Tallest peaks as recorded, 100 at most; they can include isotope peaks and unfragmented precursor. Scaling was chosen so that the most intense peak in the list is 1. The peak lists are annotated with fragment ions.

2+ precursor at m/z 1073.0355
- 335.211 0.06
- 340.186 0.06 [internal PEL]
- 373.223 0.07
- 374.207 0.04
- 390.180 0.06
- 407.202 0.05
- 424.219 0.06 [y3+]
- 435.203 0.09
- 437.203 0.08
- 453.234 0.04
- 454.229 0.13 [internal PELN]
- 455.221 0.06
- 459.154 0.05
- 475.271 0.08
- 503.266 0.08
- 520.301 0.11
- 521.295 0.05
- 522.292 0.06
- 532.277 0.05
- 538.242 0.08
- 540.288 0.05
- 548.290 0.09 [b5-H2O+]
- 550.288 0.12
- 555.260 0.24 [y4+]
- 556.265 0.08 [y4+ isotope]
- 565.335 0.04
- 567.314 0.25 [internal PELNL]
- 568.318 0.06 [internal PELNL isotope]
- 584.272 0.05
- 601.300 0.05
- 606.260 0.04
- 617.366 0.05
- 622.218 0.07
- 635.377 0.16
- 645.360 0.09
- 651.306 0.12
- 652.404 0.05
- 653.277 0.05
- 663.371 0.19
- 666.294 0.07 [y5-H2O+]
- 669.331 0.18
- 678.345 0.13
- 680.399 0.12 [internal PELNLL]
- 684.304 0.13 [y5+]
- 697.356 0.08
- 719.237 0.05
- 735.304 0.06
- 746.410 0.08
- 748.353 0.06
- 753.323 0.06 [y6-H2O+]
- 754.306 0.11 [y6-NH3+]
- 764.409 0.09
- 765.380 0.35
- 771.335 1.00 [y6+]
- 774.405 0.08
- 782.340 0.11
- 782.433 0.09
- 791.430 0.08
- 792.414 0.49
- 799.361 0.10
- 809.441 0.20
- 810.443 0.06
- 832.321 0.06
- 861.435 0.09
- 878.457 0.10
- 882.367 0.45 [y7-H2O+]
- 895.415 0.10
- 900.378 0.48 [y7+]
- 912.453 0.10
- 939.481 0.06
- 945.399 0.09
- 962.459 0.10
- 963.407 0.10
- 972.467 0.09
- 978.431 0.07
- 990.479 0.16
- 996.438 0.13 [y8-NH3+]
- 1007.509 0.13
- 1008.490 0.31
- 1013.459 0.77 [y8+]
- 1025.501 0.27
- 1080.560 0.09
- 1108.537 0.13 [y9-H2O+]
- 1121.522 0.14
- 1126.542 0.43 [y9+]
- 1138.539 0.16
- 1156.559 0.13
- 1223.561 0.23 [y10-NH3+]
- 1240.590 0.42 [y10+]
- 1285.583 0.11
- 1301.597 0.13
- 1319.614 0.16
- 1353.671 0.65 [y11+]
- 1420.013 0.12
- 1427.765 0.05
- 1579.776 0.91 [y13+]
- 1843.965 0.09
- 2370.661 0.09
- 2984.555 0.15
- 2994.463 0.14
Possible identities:
1. FGTIFPELNLLESEMYNK	high
Modifications: none
Elemental formula: C99H149N21O30S
Theoretical neutral mass: 2144.0500 Da
Share of listed intensity explained: 47%
Bond coverage: 10 of 17
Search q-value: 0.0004
Protein match: Spore coat protein (CD630_23990, Q181Y3)
Protein positions: 38-55
Species: Clostridioides difficile
Precursor neutral mass: 2144.056 Da
Order not fixed by the main ion series: F1-F5, P6-E7, Y16-K18

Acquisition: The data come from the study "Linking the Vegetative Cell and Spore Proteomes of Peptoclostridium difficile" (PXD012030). Species sampled: Clostridioides difficile 630. Sample conditions: strain: 630; method: 15N metabolic labelling; ZIC-HILIC fractionation; nanoLC FT-ICR MS/MS. Enzymatic digestion was performed using trypsin.